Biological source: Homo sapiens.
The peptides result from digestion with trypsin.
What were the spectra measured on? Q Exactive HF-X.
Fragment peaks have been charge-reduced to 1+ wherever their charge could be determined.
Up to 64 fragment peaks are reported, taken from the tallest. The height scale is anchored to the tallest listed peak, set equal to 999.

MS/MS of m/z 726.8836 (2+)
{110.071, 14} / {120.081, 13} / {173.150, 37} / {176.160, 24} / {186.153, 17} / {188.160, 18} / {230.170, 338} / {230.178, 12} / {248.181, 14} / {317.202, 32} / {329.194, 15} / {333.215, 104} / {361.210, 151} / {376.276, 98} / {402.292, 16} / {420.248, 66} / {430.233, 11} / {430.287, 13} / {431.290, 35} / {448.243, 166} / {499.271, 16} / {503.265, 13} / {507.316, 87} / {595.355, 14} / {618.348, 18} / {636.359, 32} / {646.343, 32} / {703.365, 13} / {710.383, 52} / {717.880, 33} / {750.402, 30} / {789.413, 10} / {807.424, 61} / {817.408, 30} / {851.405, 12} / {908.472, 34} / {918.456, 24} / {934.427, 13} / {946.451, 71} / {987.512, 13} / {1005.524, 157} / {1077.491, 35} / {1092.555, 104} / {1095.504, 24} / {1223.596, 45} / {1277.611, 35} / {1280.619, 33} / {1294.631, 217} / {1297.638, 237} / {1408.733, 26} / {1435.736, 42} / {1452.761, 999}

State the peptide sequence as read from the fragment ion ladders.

The precursor ion at m/z 726.8836 carries charge 2+, so its neutral mass is 1451.753 Da.

y ions, from the C-terminus, starting at water plus a proton (19.018):
y1 376.276: +357.258 = K(+229.16)
y2 507.316: +131.040 = M
y3 636.359: +129.043 = E
y4 750.402: +114.043 = N
y5 807.424: +57.022 = G
y6 908.472: +101.048 = T
y7 1005.524: +97.052 = P
y8 1092.555: +87.031 = S
Interval from the last y ion to the full peptide (MH+): 360.20 = M with the terminal +229.16

b ions in order from the N-terminus, measured from a proton (1.007):
b1 361.210: +360.203 = M with the terminal +229.16
b2 448.243: +87.033 = S
b4 646.343: +198.100 = a gap that could be P + T
b5 703.365: +57.022 = G
b6 817.408: +114.043 = N
b7 946.451: +129.043 = E
b8 1077.491: +131.040 = M
From the final b ion to the full peptide (MH+, water subtracted): 357.26 = K(+229.16)

With a calculated mass of 1451.752 Da, (+229.16)-MSPTGNEMK(+229.16) is the matched peptide.

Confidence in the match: high
Assigned peaks: 230.170 is tag ion, 333.215 is a1, 361.210 is b1, 376.276 is y1, 420.248 is a2, 430.233 is b2-18, 448.243 is b2, 503.265 is y7^2, 507.316 is y2, 618.348 is y3-18, 636.359 is y3, 646.343 is b4, 703.365 is b5, 717.880 is p-18^2, 750.402 is y4, 789.413 is y5-18, 807.424 is y5, 817.408 is b6, 908.472 is y6, 918.456 is a7, 946.451 is b7, 987.512 is y7-18, 1005.524 is y7, 1077.491 is b8, 1092.555 is y8, 1452.761 is p